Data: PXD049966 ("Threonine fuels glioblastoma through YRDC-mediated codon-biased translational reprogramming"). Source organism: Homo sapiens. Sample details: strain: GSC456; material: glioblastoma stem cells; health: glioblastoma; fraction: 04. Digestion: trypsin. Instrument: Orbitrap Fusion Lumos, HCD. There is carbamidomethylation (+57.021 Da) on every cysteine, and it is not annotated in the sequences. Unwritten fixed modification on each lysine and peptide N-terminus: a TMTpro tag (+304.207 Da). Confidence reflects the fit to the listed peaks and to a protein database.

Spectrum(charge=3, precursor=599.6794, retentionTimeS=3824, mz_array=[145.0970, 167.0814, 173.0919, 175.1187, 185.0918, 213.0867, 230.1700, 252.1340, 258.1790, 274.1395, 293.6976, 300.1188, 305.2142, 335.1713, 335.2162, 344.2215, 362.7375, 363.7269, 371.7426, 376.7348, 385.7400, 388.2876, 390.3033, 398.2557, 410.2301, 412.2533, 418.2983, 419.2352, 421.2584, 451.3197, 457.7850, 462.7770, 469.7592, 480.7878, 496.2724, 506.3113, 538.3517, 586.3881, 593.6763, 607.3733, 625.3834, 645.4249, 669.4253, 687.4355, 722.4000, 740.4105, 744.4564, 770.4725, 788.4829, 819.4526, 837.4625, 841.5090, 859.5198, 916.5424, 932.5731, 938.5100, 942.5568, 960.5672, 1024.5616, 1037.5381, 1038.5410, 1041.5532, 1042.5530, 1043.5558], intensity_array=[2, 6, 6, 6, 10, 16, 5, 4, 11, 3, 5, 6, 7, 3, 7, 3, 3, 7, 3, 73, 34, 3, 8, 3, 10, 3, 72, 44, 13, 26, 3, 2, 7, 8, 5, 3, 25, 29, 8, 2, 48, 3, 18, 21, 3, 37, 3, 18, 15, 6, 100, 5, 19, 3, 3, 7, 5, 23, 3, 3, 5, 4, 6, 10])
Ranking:
1) LPATTATPDSSK (99%)
Chemical formula: C66[13C]14H135N15[15N]4O26
Precursor error: -0.7 ppm
Matched intensity: 71%
Taxon: Homo sapiens
Order taken from the database: P2-A3
Ion assignments: 451.3197 (y1) | 538.3517 (y2) | 625.3834 (y3) | 740.4105 (y4) | 837.4625 (y5) | 419.2352 (y5^2) | 938.5100 (y6) | 469.7592 (y6^2) | 418.2983 (b1) | 586.3881 (b3) | 687.4355 (b4) | 788.4829 (b5) | 859.5198 (b6) | 960.5672 (b7) | 607.3733 (y3-H2O) | 722.4000 (y4-H2O) | 819.4526 (y5-H2O) | 410.2301 (y5-H2O^2) | 496.2724 (y7-H2O^2) | 669.4253 (b4-H2O) | 770.4725 (b5-H2O) | 841.5090 (b6-H2O) | 942.5568 (b7-H2O) | 390.3033 (a1) | 932.5731 (a7) | 593.6763 (prec-H2O^3) | 145.0970 (AT-CO internal) | 173.0919 (AT internal) | 185.0918 (PD-CO internal) | 213.0867 (PD internal) | 274.1395 (ATT internal) | 300.1188 (PDS internal) | 305.2142 (tag ion)